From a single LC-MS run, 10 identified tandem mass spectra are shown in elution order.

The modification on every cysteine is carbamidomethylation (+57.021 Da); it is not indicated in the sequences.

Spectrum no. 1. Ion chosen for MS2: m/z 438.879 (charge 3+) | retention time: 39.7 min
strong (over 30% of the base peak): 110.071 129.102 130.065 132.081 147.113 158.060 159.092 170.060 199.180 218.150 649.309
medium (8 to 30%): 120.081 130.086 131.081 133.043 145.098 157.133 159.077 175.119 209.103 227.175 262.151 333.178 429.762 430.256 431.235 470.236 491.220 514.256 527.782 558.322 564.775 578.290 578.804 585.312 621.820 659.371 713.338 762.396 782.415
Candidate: WTADKGWHDAK
Posterior probability: 99%
Fragment annotation: 110.071 (immonium H) | 129.102 (y1-H2O) | 130.086 (y1-NH3) | 147.113 (y1) | 159.092 (immonium W) | 218.150 (y2) | 333.178 (y3) | 470.236 (y4) | 514.256 (y9^2+) | 564.775 (y10^2+) | 713.338 (y6)

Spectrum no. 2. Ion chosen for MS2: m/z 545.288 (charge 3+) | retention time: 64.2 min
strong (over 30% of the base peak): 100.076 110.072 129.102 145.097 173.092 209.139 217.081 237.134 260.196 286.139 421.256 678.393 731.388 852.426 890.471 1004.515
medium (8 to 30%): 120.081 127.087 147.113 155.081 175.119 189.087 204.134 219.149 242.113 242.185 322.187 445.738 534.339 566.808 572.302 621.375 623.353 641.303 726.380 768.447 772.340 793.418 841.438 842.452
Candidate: ATSEIKNPDGSIVFR
Posterior probability: 99%
Fragment annotation: 120.081 (immonium F) | 145.097 (a2) | 155.081 (b2-H2O) | 173.092 (b2) | 175.119 (y1) | 189.087 (internal TS) | 217.081 (internal SE) | 242.113 (b3-H2O) | 242.185 (internal IK) | 322.187 (y2) | 421.256 (y3) | 445.738 (y8^2+) | 534.339 (y4) | 566.808 (y10^2+) | 621.375 (y5) | 623.353 (y11^2+) | 678.393 (y6) | 726.380 (b7-H2O) | 731.388 (y13^2+) | 793.418 (y7) | 841.438 (b8) | 890.471 (y8) | 1004.515 (y9)

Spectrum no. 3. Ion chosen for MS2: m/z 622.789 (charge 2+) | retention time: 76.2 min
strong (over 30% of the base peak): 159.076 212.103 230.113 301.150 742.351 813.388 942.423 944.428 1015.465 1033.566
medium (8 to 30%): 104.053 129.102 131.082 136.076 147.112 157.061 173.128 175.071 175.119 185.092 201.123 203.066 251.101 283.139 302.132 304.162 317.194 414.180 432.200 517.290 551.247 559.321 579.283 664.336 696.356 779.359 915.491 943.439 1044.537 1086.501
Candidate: SAAAMAYFDAAR
Posterior probability: 99%
Fragment annotation: 104.053 (immonium M) | 131.082 (a2) | 136.076 (immonium Y) | 159.076 (b2) | 175.119 (y1) | 212.103 (b3-H2O) | 230.113 (b3) | 283.139 (b4-H2O) | 301.150 (b4) | 317.194 (y3) | 414.180 (b5-H2O) | 579.283 (y5) | 742.351 (y6) | 813.388 (y7) | 944.428 (y8) | 1015.465 (y9) | 1086.501 (y10)
Likely also present: SDVYDLDMTGK/2 at m/z 622.28, with 147.112 (y1) | 203.066 (b2) | 302.132 (b3) | 551.247 (y5) | 664.336 (y6) | 779.359 (y7) | 942.423 (y8)

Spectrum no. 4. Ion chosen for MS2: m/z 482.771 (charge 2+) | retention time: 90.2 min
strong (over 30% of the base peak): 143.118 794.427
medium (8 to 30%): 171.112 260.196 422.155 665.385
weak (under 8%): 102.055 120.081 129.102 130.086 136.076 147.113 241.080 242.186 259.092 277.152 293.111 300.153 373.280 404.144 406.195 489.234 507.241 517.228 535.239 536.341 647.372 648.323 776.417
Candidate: GIEEYLLK
Posterior probability: 99%
Fragment annotation: 102.055 (immonium E) | 129.102 (y1-H2O) | 130.086 (y1-NH3) | 136.076 (immonium Y) | 143.118 (a2) | 147.113 (y1) | 171.112 (b2) | 241.080 (internal EE-H2O) | 242.186 (y2-H2O) | 259.092 (internal EE) | 260.196 (y2) | 277.152 (internal YL) | 293.111 (internal EY) | 300.153 (b3) | 373.280 (y3) | 404.144 (internal EEY-H2O) | 406.195 (internal EYL) | 422.155 (internal EEY) | 535.239 (internal IEEY) | 536.341 (y4) | 647.372 (y5-H2O) | 665.385 (y5) | 776.417 (y6-H2O) | 794.427 (y6)

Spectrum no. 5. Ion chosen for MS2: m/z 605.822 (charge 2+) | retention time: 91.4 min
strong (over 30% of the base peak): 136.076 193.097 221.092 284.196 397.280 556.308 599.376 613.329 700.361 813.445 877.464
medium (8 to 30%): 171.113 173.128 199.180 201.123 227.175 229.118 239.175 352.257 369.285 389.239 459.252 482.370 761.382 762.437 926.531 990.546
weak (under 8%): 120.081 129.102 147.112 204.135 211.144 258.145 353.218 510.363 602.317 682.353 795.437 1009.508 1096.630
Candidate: GYIDYPILEK
Posterior probability: 99%
Fragment annotation: 129.102 (y1-H2O) | 136.076 (immonium Y) | 147.112 (y1) | 193.097 (a2) | 221.092 (b2) | 258.145 (y2-H2O) | 389.239 (y3) | 599.376 (y5) | 762.437 (y6) | 877.464 (y7) | 990.546 (y8)
Likely also present: LGLLLSGPPGTGK/2 at m/z 605.36, with 171.113 (b2) | 204.135 (y2) | 284.196 (b3) | 397.280 (b4) | 459.252 (y5) | 510.363 (b5) | 556.308 (y6) | 613.329 (y7) | 700.361 (y8) | 813.445 (y9) | 926.531 (y10) | 1096.630 (y12)

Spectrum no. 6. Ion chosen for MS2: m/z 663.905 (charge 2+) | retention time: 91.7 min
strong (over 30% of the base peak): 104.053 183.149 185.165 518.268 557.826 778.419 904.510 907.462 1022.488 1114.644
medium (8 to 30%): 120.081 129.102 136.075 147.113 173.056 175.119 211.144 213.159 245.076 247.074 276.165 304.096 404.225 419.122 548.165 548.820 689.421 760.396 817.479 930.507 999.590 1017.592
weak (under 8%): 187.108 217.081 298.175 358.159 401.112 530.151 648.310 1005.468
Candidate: LVPLSQSAISALK
Posterior probability: 99%
Fragment annotation: 129.102 (y1-H2O) | 147.113 (y1) | 185.165 (a2) | 213.159 (b2) | 298.175 (internal PLS) | 548.820 (y11-H2O^2+) | 557.826 (y11^2+) | 689.421 (y7) | 817.479 (y8) | 904.510 (y9) | 999.590 (y10-H2O) | 1017.592 (y10) | 1114.644 (y11)
Likely also present: DGMDELFNQTR/2 at m/z 663.29, with 173.056 (b2) | 175.119 (y1) | 276.165 (y2) | 304.096 (b3) | 404.225 (y3) | 419.122 (b4) | 518.268 (y4) | 548.165 (b5) | 778.419 (y6) | 907.462 (y7) | 1022.488 (y8)

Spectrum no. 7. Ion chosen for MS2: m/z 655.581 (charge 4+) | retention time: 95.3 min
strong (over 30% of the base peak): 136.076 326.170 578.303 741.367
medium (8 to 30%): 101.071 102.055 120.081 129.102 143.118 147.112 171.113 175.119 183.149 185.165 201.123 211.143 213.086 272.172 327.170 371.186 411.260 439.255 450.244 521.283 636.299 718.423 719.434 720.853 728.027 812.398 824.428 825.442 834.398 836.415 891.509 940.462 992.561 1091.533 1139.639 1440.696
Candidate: LPDLPPEKDYKGPIDEAYGAFQR
Posterior probability: 90%
Fragment annotation: 101.071 (immonium Q) | 102.055 (immonium E) | 120.081 (immonium F) | 136.076 (immonium Y) | 175.119 (y1) | 183.149 (a2) | 211.143 (b2) | 213.086 (internal PD) | 326.170 (b3) | 371.186 (y6^2+) | 411.260 (a4) | 439.255 (b4) | 450.244 (y3) | 521.283 (y4) | 578.303 (y5) | 741.367 (y6) | 812.398 (y7)

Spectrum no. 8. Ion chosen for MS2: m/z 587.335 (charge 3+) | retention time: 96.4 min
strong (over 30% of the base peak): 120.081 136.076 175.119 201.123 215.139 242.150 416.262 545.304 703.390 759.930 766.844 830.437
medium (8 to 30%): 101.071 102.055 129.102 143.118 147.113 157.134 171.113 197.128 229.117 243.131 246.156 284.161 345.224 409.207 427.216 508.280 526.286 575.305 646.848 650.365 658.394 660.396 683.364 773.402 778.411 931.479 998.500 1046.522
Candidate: GALLLDRPLQPPQWR
Posterior probability: 90%
Fragment annotation: 101.071 (a2) | 175.119 (y1) | 242.150 (b3) | 646.848 (y10^2+) | 683.364 (y5) | 703.390 (y11^2+) | 759.930 (y12^2+)
Likely also present: EITTVVADTGDIEAVAR/3 at m/z 587.30, with 246.156 (y2) | 345.224 (y3) | 416.262 (y4) | 545.304 (y5) | 658.394 (y6) | 830.437 (y8) | 931.479 (y9)

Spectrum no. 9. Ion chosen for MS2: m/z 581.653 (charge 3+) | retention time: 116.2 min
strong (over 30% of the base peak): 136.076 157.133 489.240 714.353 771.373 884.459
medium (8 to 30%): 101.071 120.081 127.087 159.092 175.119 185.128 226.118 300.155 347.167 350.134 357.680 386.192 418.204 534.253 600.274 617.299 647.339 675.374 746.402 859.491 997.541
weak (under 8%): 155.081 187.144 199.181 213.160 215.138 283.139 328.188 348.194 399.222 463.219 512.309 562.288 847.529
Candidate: ALYADLVLIGPQAAGDR
Posterior probability: 99%
Fragment annotation: 101.071 (immonium Q) | 127.087 (internal GP-CO) | 136.076 (immonium Y) | 155.081 (internal GP) | 157.133 (a2) | 175.119 (y1) | 185.128 (b2) | 213.160 (internal LV) | 226.118 (internal PQ) | 283.139 (internal GPQ) | 300.155 (internal ADL) | 328.188 (internal DLV) | 347.167 (y3) | 348.194 (b3) | 350.134 (internal YAD) | 357.680 (y7^2+) | 386.192 (y8^2+) | 399.222 (internal ADLV) | 418.204 (y4) | 463.219 (internal LYAD) | 489.240 (y5) | 534.253 (b5) | 600.274 (y6-NH3) | 617.299 (y6) | 647.339 (b6) | 714.353 (y7) | 746.402 (b7) | 771.373 (y8) | 859.491 (b8) | 884.459 (y9) | 997.541 (y10)

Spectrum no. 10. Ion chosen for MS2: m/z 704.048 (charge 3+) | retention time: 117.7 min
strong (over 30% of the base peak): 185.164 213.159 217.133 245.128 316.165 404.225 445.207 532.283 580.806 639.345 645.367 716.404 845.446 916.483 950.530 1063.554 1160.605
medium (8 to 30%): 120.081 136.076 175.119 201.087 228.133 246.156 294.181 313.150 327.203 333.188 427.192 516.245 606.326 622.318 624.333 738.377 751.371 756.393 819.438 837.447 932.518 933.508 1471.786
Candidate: VLNPSGAPTLPFAEALQASAR
Posterior probability: 99%
Fragment annotation: 120.081 (immonium F) | 175.119 (y1) | 185.164 (a2) | 201.087 (internal AE) | 213.159 (b2) | 217.133 (internal PF-CO) | 228.133 (internal LN) | 245.128 (internal PF) | 246.156 (y2) | 313.150 (internal PSGA) | 316.165 (y3-NH3) | 327.203 (b3) | 333.188 (y3) | 404.225 (y4) | 445.207 (internal PFAE) | 516.245 (internal PFAEA) | 532.283 (y5) | 580.806 (y11^2+) | 622.318 (b7-NH3) | 639.345 (b7) | 645.367 (y6) | 716.404 (y7) | 819.438 (b9-H2O) | 837.447 (b9) | 845.446 (y8) | 916.483 (y9) | 932.518 (b10-H2O) | 933.508 (b10-NH3) | 950.530 (b10) | 1063.554 (y10) | 1160.605 (y11) | 1471.786 (y14)

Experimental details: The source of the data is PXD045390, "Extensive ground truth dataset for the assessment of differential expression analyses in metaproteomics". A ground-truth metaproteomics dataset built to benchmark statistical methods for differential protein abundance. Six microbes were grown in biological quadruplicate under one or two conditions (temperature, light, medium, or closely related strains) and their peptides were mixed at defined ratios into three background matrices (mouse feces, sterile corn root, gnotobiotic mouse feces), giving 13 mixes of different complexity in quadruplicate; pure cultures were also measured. FASP (pure cultures, matrix 1) or S-Trap (matrices 2, 3) lysis and tryptic digestion, C18 desalting; peptides mixed at defined ratios; 1 µg on 75 cm C18 nanoLC, 140 min gradient, Orbitrap Exploris 480 DDA top15. Protein cleavage by trypsin. Setup: Orbitrap Exploris 480, HCD.